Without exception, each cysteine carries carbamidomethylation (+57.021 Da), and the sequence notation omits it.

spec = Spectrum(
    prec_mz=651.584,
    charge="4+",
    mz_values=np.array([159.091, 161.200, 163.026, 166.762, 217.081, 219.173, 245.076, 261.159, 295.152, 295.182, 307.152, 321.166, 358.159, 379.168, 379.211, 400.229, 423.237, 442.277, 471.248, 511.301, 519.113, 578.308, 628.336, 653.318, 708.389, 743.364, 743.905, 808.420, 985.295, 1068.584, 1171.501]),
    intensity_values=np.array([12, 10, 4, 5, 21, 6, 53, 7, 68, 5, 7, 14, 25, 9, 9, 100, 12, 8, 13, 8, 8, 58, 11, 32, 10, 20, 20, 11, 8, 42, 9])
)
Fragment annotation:
m/z 159.091: W immonium
m/z 217.081: a2
m/z 245.076: b2
m/z 261.159: int LF
m/z 358.159: b3
m/z 400.229: y4
m/z 471.248: b4
m/z 511.301: y5-NH3
m/z 578.308: y12²⁺
m/z 708.389: y14²⁺
m/z 743.905: y15²⁺
m/z 808.420: y16²⁺
m/z 1068.584: y11
First choice: DELLFPSWEALFSGSEGPLKPGAR 90%
Molecular formula: C120H179N29O36
Intensity explained: 61%
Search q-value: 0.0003
Taxon: Homo sapiens
Observed mass: 2602.307 Da

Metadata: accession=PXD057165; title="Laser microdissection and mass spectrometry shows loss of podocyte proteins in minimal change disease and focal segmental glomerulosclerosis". This sample is of Homo sapiens origin. Sample details: material: kidney glomeruli (laser-microdissected, FFPE biopsy); clinical group: membranous nephropathy. The digesting enzyme was trypsin. Spectrometer: Q Exactive.